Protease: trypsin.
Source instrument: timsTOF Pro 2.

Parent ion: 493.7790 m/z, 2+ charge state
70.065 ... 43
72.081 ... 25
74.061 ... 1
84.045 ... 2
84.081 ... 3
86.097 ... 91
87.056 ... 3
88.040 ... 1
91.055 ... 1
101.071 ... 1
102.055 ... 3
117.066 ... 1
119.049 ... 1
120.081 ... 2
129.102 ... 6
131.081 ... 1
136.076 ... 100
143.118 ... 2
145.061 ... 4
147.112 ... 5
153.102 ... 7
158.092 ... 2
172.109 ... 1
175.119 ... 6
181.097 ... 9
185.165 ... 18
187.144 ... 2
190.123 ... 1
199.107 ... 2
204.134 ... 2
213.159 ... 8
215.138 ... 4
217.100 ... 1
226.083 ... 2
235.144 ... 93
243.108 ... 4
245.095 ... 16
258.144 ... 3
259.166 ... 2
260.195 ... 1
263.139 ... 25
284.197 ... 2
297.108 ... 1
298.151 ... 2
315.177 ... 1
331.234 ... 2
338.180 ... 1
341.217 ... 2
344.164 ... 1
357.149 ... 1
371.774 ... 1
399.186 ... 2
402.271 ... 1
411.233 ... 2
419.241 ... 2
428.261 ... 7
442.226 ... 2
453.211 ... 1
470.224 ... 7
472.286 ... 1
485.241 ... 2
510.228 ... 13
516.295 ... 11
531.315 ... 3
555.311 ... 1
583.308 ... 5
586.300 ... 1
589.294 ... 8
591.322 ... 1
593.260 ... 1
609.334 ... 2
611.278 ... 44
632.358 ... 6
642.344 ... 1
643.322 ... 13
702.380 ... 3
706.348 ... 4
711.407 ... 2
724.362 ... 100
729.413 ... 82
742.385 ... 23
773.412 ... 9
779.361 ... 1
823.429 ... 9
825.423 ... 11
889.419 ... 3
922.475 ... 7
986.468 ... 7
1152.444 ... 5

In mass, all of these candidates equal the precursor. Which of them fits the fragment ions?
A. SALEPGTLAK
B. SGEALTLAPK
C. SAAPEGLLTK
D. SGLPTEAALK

D
Compare the matched b and y ions: 2 for A, 2 for B, 1 for C and 9 for D.

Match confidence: secure
Fragment assignments: immonium P = 70.065, immonium T = 74.061, immonium E-H2O = 84.045, immonium K-NH3 = 84.081, immonium L/I = 86.097, immonium E = 102.055, a2 = 117.066, y1-H2O = 129.102, b2 = 145.061, y1 = 147.112, b3 = 258.144, y2 = 260.195, y3 = 331.234, PTEA internal = 399.186, y4 = 402.271, PTEAA internal = 470.224, y5 = 531.315, PTEAAL internal = 583.308, y6 = 632.358, y7-H2O = 711.407, y7 = 729.413